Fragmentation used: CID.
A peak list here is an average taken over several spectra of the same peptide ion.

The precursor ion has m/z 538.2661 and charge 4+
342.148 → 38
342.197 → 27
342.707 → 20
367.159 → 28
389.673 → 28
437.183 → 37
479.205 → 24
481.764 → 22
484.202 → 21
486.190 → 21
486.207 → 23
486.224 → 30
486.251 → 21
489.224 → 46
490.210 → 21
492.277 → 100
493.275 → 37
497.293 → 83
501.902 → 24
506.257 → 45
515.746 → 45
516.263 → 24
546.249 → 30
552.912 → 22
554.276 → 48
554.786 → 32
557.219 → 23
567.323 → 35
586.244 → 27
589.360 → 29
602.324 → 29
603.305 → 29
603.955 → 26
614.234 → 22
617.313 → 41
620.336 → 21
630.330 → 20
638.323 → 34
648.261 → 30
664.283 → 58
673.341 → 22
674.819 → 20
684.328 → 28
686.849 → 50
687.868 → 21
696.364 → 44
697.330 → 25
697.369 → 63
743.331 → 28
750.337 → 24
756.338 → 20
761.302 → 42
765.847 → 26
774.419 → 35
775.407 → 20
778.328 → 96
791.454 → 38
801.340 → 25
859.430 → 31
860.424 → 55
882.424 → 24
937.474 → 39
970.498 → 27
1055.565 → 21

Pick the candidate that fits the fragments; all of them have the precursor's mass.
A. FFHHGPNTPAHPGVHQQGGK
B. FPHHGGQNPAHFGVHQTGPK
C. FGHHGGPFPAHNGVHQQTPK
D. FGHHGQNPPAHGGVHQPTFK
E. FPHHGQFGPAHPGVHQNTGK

D = FGHHGQNPPAHGGVHQPTFK. Count of matched b and y ions: 0 for A, 5 for B, 2 for C, 13 for D and 2 for E.

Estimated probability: 99%
Interpreted peaks: 492.277 y4, 778.328 b7, 664.283 b6, 686.849 y13++, 554.276 y10++, 761.302 b7-NH3, 342.148 b3, 437.183 int. HGQN, 493.275 y4 M+1, 638.323 y12++, 554.786 y10++ M+1, 602.324 y5-H2O, 603.305 y5-NH3, 389.673 b7++, 970.498 y9, 765.847 b15++, 697.330 b14++, 479.205 b4, 750.337 a7, 620.336 y5